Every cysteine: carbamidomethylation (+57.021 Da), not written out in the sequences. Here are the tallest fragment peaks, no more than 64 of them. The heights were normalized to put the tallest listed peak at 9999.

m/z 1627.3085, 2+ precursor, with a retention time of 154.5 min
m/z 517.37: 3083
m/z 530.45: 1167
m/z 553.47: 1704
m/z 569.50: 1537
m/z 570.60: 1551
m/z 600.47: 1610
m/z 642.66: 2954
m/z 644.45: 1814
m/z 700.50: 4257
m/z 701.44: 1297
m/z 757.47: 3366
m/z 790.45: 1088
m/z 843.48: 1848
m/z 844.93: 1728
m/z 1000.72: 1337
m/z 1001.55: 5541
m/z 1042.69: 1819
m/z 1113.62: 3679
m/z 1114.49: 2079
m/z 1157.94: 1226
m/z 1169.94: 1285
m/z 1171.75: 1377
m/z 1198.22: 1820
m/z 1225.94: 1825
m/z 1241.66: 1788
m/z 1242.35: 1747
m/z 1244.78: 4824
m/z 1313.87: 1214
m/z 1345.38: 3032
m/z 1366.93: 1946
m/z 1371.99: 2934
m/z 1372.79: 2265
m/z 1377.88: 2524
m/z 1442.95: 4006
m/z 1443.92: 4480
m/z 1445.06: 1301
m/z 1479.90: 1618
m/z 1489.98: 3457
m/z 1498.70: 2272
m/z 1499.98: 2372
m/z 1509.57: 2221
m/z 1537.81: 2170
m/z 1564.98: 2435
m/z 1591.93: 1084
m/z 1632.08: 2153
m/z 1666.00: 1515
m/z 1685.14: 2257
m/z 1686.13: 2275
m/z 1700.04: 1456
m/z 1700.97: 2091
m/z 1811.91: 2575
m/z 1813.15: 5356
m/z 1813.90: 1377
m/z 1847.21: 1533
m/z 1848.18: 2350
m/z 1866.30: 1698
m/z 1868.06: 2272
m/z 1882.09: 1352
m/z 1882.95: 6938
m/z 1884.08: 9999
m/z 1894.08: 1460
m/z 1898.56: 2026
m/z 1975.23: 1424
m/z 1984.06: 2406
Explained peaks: 530.45 is b4-18; 553.47 is y5; 700.50 is y6; 701.44 is y6+i; 843.48 is b7-18; 1000.72 is y9; 1113.62 is y10; 1114.49 is y10+i; 1442.95 is y13; 1443.92 is y13+i; 1537.81 is y14-18; 1811.91 is b18; 1882.09 is y18; 1882.95 is b19; 1884.08 is b19+i; 1984.06 is a20
Putative peptide: LFWTLLSPNGGGEPTGALAEEINSVFGSFDK (probable, 90%)
Molecular formula: C149H221N35O47
Calculated mass: 3252.5979 Da
Error: +1.4 ppm
Matched intensity: 33%
Backbone bonds with an ion: 7 of 30
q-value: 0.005
Organism: Bacillus subtilis
Observed mass: 3252.602 Da
Residues whose order the peaks leave open: L1-E13, P14-L18, N23-V25, G27-K31

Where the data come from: The sample under study is from Bacillus subtilis subsp. subtilis str. 168. Cells sonicated; optional small-protein enrichment on 8.5 nm pore styrene-divinylbenzene resin; TCEP/iodoacetamide; digestion with trypsin, Lys-C or Arg-C (RapiGest in main experiment); C18 tips; nanoLC C18 20 cm; top20 CID on Orbitrap Elite or top10 HCD on Q Exactive. Sample conditions: strain: 168 trp+; material: cells; extract: Lys-C digest; method: LTQ Orbitrap Elite, CID. Peptides were generated by digestion with trypsin. For these spectra the fragmentation method was CID. MS2 resolution: low (0.5 m/z tolerance).